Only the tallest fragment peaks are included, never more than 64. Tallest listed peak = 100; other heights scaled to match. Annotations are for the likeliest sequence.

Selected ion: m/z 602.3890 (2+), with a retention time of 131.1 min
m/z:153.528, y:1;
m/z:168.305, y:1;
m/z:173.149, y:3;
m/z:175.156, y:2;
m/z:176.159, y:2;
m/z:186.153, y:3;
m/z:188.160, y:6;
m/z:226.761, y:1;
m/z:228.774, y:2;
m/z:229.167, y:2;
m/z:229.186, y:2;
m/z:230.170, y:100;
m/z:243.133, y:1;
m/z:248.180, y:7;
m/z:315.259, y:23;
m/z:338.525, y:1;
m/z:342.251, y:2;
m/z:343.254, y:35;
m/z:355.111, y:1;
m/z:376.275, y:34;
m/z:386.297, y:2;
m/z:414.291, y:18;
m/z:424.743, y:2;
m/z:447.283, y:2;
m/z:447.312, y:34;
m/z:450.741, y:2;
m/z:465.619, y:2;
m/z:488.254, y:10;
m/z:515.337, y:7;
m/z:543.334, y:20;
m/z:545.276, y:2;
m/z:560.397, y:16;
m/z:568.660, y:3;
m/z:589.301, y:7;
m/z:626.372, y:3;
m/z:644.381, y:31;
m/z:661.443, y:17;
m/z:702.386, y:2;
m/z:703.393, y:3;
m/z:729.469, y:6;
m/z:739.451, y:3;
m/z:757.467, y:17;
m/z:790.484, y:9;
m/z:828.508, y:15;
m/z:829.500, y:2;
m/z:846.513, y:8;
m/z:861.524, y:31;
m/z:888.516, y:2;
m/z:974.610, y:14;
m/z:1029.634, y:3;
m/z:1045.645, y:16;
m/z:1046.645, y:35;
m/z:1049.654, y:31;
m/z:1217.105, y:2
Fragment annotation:
ion	m/z
y1	376.28
y2	447.31
y3	560.40
y4	661.44
y5	790.48
y6	861.52
b1	343.25
b2	414.29
b3	543.33
b4	644.38
b5	757.47
b6	828.51
b4-H2O	626.37
b5-H2O	739.45
a1	315.26
a2	386.30
a3	515.34
a5	729.47
cleaved tag	230.17
Call: (tmt)-LAETLAK(tmt) [99%]
Mods: a TMT 6/10/11-plex tag on the N-terminus and a TMT 6/10/11-plex tag on K7 | Calculated monoisotopic mass: 1202.7640 Da | Share of listed intensity explained: 69% | Protein: Ran GTPase-activating protein 1 (RANGAP1, P46060) | Residues: 9-15 | Taxon: Homo sapiens | Observed mass: 1202.763 Da | Residues whose order the peaks leave open: none

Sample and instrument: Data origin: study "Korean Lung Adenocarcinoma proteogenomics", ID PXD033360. Organism: Homo sapiens. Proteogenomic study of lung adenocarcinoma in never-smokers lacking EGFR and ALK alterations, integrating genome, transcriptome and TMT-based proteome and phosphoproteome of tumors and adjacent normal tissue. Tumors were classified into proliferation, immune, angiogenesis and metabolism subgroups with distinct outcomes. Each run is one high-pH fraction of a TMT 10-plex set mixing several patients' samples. Sample conditions: material: lung tissue; clinical group: never-smoker lung adenocarcinoma without EGFR or ALK alteration; extract: tryptic peptides, high-pH reversed-phase fraction, global proteome; fraction: 11. The peptides come from proteins digested with trypsin. MS instrument: Q Exactive | fragmentation: HCD.